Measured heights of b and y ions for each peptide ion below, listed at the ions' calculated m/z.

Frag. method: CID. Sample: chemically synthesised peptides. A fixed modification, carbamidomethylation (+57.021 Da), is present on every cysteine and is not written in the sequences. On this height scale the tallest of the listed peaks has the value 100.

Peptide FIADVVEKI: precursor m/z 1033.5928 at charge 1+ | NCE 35
#1 902.498|81% [b8+]
#2 886.524|4% [y8+]
#3 774.403|100% [b7+]
#4 773.440|40% [y7+]
#5 702.403|28% [y6+]
#6 645.361|77% [b6+]
#7 587.376|37% [y5+]
#8 546.292|78% [b5+]
#9 488.308|44% [y4+]
#10 447.224|38% [b4+]
#11 389.239|14% [y3+]
#12 332.197|6% [b3+]

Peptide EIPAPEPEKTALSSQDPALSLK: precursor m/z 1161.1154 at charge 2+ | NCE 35
#1 1975.002|1% [b19+]
#2 1911.007|7% [y18+]
#3 1693.828|45% [b16+]
#4 1684.912|19% [y16+]
#5 1578.801|2% [b15+]
#6 1458.816|5% [y14+]
#7 1363.710|2% [b13+]
#8 1330.721|8% [y13+]
#9 1276.678|4% [b12+]
#10 1229.674|6% [y12+]
#11 1096.594|15% [y21++]
#12 1092.557|1% [b10+]
#13 1088.063|2% [b21++]
#14 1045.552|11% [y10+]
#15 1040.052|100% [y20++]
#16 1031.521|10% [b20++]
#17 991.509|1% [b9+]
#18 988.005|2% [b19++]
#19 958.520|5% [y9+]
#20 956.007|30% [y18++]
#21 871.488|2% [y8+]
#22 842.959|14% [y16++]
#23 743.430|2% [y7+]
#24 729.912|1% [y14++]
#25 628.403|60% [y6+]
#26 460.313|3% [y4+]

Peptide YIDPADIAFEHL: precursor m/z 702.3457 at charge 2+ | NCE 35
#1 1240.621|1% [y11+]
#2 1135.531|2% [b10+]
#3 1127.537|100% [y10+]
#4 1012.510|85% [y9+]
#5 1006.488|3% [b9+]
#6 915.457|5% [y8+]
#7 859.420|13% [b8+]
#8 844.420|9% [y7+]
#9 788.383|16% [b7+]
#10 729.393|12% [y6+]
#11 675.298|20% [b6+]
#12 636.798|21% [b11++]
#13 620.814|3% [y11++]
#14 616.309|27% [y5+]
#15 564.272|30% [y10++]
#16 560.271|4% [b5+]
#17 545.272|18% [y4+]
#18 506.759|14% [y9++]
#19 489.234|1% [b4+]
#20 458.232|2% [y8++]
#21 398.203|3% [y3+]
#22 392.182|38% [b3+]
#23 277.155|21% [b2+]
#24 269.161|2% [y2+]

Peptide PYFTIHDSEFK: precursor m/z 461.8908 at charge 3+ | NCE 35
#1 1090.484|3% [b9+]
#2 976.473|5% [y8+]
#3 875.426|6% [y7+]
#4 874.409|2% [b7+]
#5 762.342|17% [y6+]
#6 759.382|2% [b6+]
#7 643.806|100% [y10++]
#8 625.283|37% [y5+]
#9 622.324|7% [b5+]
#10 619.280|8% [b10++]
#11 562.275|92% [y9++]
#12 545.746|55% [b9++]
#13 510.256|16% [y4+]
#14 509.239|9% [b4+]
#15 488.740|15% [y8++]
#16 481.224|7% [b8++]
#17 437.708|27% [b7++]
#18 423.224|2% [y3+]
#19 408.192|7% [b3+]
#20 381.674|29% [y6++]
#21 380.195|23% [b6++]
#22 294.181|82% [y2+]
#23 261.123|23% [b2+]
#24 147.113|4% [y1+]

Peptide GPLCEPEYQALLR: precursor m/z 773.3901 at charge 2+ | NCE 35
#1 1391.699|4% [y11+]
#2 1371.661|5% [b12+]
#3 1278.615|13% [y10+]
#4 1258.577|6% [b11+]
#5 1145.493|2% [b10+]
#6 1118.584|23% [y9+]
#7 1074.456|2% [b9+]
#8 989.541|100% [y8+]
#9 946.398|7% [b8+]
#10 892.489|3% [y7+]
#11 783.334|1% [b7+]
#12 763.446|53% [y6+]
#13 744.879|6% [y12++]
#14 696.353|3% [y11++]
#15 654.292|3% [b6+]
#16 639.811|5% [y10++]
#17 600.383|11% [y5+]
#18 557.239|18% [b5+]
#19 495.274|2% [y8++]
#20 472.324|4% [y4+]
#21 428.196|5% [b4+]
#22 401.287|2% [y3+]
#23 288.203|5% [y2+]
#24 268.166|2% [b3+]

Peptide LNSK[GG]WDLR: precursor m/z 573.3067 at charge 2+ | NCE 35
#1 1032.522|2% [y7+]
#2 971.495|10% [b7+]
#3 918.479|47% [y6+]
#4 858.410|64% [b6+]
#5 831.447|12% [y5+]
#6 743.383|10% [b5+]
#7 589.309|37% [y4+]
#8 557.304|27% [b4+]
#9 516.765|44% [y7++]
#10 486.251|16% [b7++]
#11 459.743|46% [y6++]
#12 429.709|2% [b6++]
#13 416.227|5% [y5++]
#14 403.230|17% [y3+]
#15 372.195|2% [b5++]
#16 315.166|5% [b3+]
#17 295.158|4% [y4++]
#18 288.203|100% [y2+]
#19 279.156|1% [b4++]
#20 228.134|13% [b2+]
#21 175.119|11% [y1+]

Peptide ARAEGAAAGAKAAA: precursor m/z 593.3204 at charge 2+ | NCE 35
#1 958.495|3% [y12+]
#2 954.512|5% [b11+]
#3 758.416|9% [y10+]
#4 755.379|100% [b9+]
#5 701.394|2% [y9+]
#6 630.357|2% [y8+]
#7 627.321|37% [b7+]
#8 559.320|4% [y7+]
#9 557.802|16% [y13++]
#10 556.284|26% [b6+]
#11 548.797|56% [b13++]
#12 513.278|99% [b12++]
#13 485.247|5% [b5+]
#14 477.759|97% [b11++]
#15 431.261|9% [y5+]
#16 428.225|15% [b4+]
#17 413.712|2% [b10++]
#18 378.193|1% [b9++]
#19 314.164|2% [b7++]
#20 299.183|2% [b3+]
#21 228.146|3% [b2+]

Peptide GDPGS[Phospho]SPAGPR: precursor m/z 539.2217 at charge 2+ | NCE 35
#1 584.315|2% [y6+]
#2 497.283|3% [y5+]
#3 453.197|100% [y9++]
#4 404.671|19% [y8++]
#5 329.193|1% [y3+]
#6 173.056|1% [b2+]

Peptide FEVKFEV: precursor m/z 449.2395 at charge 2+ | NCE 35
#1 780.393|24% [b6+]
#2 750.403|7% [y6+]
#3 651.350|2% [b5+]
#4 621.361|100% [y5+]
#5 522.292|14% [y4+]
#6 504.282|4% [b4+]
#7 394.197|2% [y3+]
#8 390.700|14% [b6++]
#9 376.187|8% [b3+]
#10 277.118|59% [b2+]

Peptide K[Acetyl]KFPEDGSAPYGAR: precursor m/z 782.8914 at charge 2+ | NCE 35
#1 1390.664|2% [b13+]
#2 1266.575|41% [y12+]
#3 1262.605|1% [b11+]
#4 1119.506|100% [y11+]
#5 1022.454|3% [y10+]
#6 1002.489|7% [b9+]
#7 931.452|2% [b8+]
#8 893.411|9% [y9+]
#9 844.420|1% [b7+]
#10 778.384|30% [y8+]
#11 721.363|6% [y7+]
#12 697.839|7% [y13++]
#13 695.836|3% [b13++]
#14 672.372|7% [b5+]
#15 660.317|1% [b12++]
#16 634.331|11% [y6+]
#17 633.791|4% [y12++]
#18 563.294|14% [y5+]
#19 560.257|1% [y11++]
#20 543.329|3% [b4+]
#21 511.731|1% [y10++]
#22 501.748|1% [b9++]
#23 466.241|1% [y4+]
#24 447.209|16% [y9++]
#25 446.276|51% [b3+]
#26 303.178|1% [y3+]
#27 299.208|21% [b2+]